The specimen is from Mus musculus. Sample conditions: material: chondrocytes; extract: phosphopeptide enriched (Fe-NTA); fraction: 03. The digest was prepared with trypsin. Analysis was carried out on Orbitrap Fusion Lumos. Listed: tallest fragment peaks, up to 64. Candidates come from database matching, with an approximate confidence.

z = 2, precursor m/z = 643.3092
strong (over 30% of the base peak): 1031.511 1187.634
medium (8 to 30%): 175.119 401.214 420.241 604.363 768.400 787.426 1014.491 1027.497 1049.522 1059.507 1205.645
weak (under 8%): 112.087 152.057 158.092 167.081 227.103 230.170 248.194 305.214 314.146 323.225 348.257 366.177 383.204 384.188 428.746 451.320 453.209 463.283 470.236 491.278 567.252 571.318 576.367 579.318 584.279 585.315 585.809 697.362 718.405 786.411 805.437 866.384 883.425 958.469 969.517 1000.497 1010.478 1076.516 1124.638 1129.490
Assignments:
ion	m/z
y1	175.119
y3	401.214
y7	866.384
b1	420.241
b2	491.278
b3	604.363
b4	718.405
y1-NH3	158.092
y3-H2O	383.204
y3-NH3	384.188
y4-H3PO4	470.236
y5-H3PO4	584.279
y6-H3PO4	697.362
y7-H3PO4	768.400
b5-H3PO4	787.426
a2	463.283
a3	576.367
Imm-R-NH3	112.087
whole tag	305.214
Candidates, best first:
1. (+304.21)-DAINS(+79.97)PER, 99%
Molecular formula: C44[13C]7H86N13[15N]2O21P
Error: +0.2 ppm
Species: Mus musculus
Neutral mass: 1284.604 Da